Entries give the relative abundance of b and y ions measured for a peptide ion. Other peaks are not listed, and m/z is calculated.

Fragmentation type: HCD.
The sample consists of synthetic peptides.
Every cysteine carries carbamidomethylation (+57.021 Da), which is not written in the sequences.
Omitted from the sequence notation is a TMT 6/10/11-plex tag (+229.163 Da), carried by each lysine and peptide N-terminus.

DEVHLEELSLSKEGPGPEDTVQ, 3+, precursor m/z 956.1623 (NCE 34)
(541.272, 100) [b7++]; (355.687, 62) [b4++]; (476.750, 52) [b6++]
(573.308, 45) [b3+]; (984.538, 45) [b13++]; (1013.049, 41) [b14++]
(710.367, 36) [b4+]; (920.017, 27) [b12++]; (474.240, 25) [b2+]
(147.076, 22) [y1+]; (597.814, 21) [b8++]; (1090.086, 19) [b16++]
(641.330, 18) [b9++]; (823.451, 17) [b5+]; (412.229, 16) [b5++]
(1081.536, 13) [b7+]; (345.197, 12) [b1+]; (842.389, 9) [y8+]
(952.494, 9) [b6+]; (1194.620, 9) [b8+]; (246.145, 8) [y2+]
(899.411, 6) [y9+]; (1260.647, 6) [b19++]; (1281.652, 4) [b9+]
(688.315, 3) [y6+]; (697.872, 3) [b10++]; (1472.743, 3) [y12+]

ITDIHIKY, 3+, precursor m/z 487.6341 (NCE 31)
(559.329, 100) [b3+]; (539.339, 65) [y2+]; (672.413, 62) [b4+]
(652.423, 55) [y3+]; (405.240, 30) [b5++]; (395.245, 22) [y4++]
(451.787, 18) [y5++]; (809.472, 7) [b5+]; (789.482, 6) [y4+]
(461.782, 4) [b6++]; (343.254, 3) [b1+]; (444.302, 2) [b2+]
(559.824, 1) [y7++]; (640.411, 1) [b7++]

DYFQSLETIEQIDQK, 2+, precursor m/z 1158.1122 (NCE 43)
(345.197, 100) [b1+]; (508.260, 57) [b2+]; (504.334, 51) [y2+]
(655.329, 41) [b3+]; (783.387, 32) [b4+]; (376.276, 29) [y1+]
(870.419, 26) [b5+]; (619.361, 14) [y3+]; (1112.546, 12) [b7+]
(983.504, 8) [b6+]; (732.445, 7) [y4+]; (1213.594, 6) [b8+]
(989.547, 5) [y6+]; (860.504, 3) [y5+]; (1203.678, 1) [y8+]

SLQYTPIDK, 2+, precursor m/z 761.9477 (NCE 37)
(376.276, 100) [y1+]; (701.440, 78) [y4+]; (558.345, 58) [b3+]
(317.202, 41) [b1+]; (822.456, 39) [b5+]; (721.408, 37) [b4+]
(430.286, 34) [b2+]; (491.303, 22) [y2+]; (802.487, 21) [y5+]
(1147.620, 19) [b8+]; (965.551, 14) [y6+]; (604.387, 7) [y3+]
(1093.609, 6) [y7+]; (1206.693, 5) [y8+]; (1032.593, 4) [b7+]
(351.223, 2) [y4++]

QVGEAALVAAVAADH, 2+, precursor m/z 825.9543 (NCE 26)
(156.077, 100) [y1+]; (413.178, 68) [y4+]; (271.104, 61) [y2+]
(997.588, 51) [b8+]; (1495.832, 50) [b14+]; (342.141, 46) [y3+]
(1238.731, 44) [b11+]; (1139.662, 37) [b10+]; (898.520, 36) [b7+]
(1068.625, 30) [b9+]; (1309.768, 28) [b12+]; (512.246, 23) [y5+]
(654.321, 22) [y7+]; (785.435, 22) [b6+]; (358.229, 20) [b1+]
(457.297, 19) [b2+]; (1380.805, 19) [b13+]; (583.283, 15) [y6+]
(1293.680, 10) [y14+]; (714.398, 9) [b5+]; (643.361, 8) [b4+]
(753.389, 8) [y8+]; (1194.611, 8) [y13+]; (866.473, 6) [y9+]
(1008.547, 6) [y11+]; (514.319, 3) [b3+]; (937.510, 3) [y10+]

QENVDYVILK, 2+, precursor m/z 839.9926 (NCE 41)
(815.410, 100) [b5+]; (978.473, 53) [b6+]; (601.314, 42) [b3+]
(376.276, 40) [y1+]; (1077.541, 35) [b7+]; (489.360, 32) [y2+]
(358.229, 31) [b1+]; (487.271, 29) [b2+]; (602.444, 24) [y3+]
(864.576, 16) [y5+]; (700.383, 14) [b4+]; (1190.625, 12) [b8+]
(701.512, 10) [y4+]; (1192.714, 3) [y8+]; (1303.710, 3) [b9+]
(1321.756, 3) [y9+]

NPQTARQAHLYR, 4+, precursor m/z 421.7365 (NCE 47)
(344.213, 100) [b1+]; (175.119, 54) [y1+]; (451.266, 29) [y3+]
(338.182, 28) [y2+]; (449.259, 15) [b6++]; (588.325, 10) [y4+]
(441.266, 8) [b2+]; (513.288, 7) [b7++]; (659.362, 5) [y5+]
(294.666, 4) [y4++]; (569.324, 4) [b3+]; (670.372, 4) [b4+]
(741.409, 4) [b5+]; (787.421, 4) [y6+]; (507.783, 3) [y8++]

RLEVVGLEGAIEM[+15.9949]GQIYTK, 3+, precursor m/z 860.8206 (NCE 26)
(640.387, 100) [y3+]; (627.374, 60) [b10++]; (683.916, 60) [b11++]
(748.438, 60) [b12++]; (914.495, 60) [b15++]; (376.276, 40) [y1+]
(477.323, 40) [y2+]; (753.471, 40) [y4+]; (821.955, 40) [b13++]
(971.037, 40) [b16++]; (938.551, 20) [y6+]